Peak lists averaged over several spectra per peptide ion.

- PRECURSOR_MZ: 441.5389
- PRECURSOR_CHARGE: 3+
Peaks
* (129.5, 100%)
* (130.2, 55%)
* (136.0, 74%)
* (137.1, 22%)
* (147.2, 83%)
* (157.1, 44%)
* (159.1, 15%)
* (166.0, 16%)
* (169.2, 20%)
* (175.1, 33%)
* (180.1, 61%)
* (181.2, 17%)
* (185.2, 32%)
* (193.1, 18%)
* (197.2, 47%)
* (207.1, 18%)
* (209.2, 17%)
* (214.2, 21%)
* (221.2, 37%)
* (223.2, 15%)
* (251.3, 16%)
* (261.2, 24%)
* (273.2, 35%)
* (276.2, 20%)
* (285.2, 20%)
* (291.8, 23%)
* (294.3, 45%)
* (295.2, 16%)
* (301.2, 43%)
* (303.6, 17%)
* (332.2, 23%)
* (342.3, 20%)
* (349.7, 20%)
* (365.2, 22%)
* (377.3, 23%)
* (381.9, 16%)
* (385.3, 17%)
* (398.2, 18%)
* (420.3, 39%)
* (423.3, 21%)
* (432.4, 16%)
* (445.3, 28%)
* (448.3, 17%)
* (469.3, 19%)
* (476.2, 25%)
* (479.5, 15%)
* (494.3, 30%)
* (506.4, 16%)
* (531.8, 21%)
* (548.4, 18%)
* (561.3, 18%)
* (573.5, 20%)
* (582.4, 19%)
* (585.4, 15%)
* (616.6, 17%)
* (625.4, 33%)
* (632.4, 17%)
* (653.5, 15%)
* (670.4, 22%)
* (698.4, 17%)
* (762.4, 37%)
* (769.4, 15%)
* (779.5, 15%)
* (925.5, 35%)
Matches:
1. IM(+15.99)HYHMEAFK - 99%
Chemical formula: C60H87N15O15S2; Backbone bonds with an ion: 8 of 9; Order taken from the database: I1-M2
Peak identities: 130.2 -> y1-NH3, 136.0 -> imm Y, 147.2 -> y1, 261.2 -> b2, 276.2 -> y2-H2O, 294.3 -> y2, 349.7 -> b5++, 365.2 -> y3, 381.9 -> y6++, 398.2 -> b3, 494.3 -> y4, 506.4 -> b8-H2O++, 531.8 -> y8++, 561.3 -> b4, 625.4 -> y5, 698.4 -> b5, 762.4 -> y6, 925.5 -> y7

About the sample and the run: In terms of species, the sample is from Zea mays. Fragmentation was done with HCD. The fragment scans are low resolution (about ±0.5 m/z).